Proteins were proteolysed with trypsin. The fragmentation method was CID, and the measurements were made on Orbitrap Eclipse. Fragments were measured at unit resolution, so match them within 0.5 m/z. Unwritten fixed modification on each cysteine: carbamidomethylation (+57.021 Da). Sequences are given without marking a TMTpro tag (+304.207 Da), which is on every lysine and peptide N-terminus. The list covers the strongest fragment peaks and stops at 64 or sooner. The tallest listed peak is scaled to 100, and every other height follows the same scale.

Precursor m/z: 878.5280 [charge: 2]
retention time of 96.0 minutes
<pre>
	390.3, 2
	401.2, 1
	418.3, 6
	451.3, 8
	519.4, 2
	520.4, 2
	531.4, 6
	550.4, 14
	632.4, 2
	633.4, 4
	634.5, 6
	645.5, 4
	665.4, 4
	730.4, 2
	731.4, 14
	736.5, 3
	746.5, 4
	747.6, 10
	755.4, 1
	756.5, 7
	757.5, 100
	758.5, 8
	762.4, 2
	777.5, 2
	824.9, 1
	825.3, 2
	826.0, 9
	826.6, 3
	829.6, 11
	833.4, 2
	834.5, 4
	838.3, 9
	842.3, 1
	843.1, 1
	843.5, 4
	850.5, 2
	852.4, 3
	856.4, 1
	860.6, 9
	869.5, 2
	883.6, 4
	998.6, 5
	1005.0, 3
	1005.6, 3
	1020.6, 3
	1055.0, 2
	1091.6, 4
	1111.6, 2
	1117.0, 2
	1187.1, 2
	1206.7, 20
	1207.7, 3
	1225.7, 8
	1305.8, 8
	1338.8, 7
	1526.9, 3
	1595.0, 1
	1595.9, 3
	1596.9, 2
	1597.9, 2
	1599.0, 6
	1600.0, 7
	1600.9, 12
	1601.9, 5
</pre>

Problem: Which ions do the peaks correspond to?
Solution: a1 390.3; b1 418.3; y1 451.3; b2 531.4; y2 550.4; b3 645.5; y3 665.4; y4 736.5; b4 758.5; prec-H2O^2+ 869.5; y5 883.6; y6 998.6; b6 1020.6; b7 1091.6; y7 1111.6; b8 1206.7; y8 1225.7; b9 1305.8; y9 1338.8

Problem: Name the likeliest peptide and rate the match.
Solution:
1) LINLDFADVK (99%)

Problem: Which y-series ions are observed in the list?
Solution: y1, y2, y3, y4, y5, y6, y7, y8 and y9.

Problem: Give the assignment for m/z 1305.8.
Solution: The peak at m/z 1305.8 belongs to b9, i.e. the first 9 residues (LINLDFADV), charge 1+.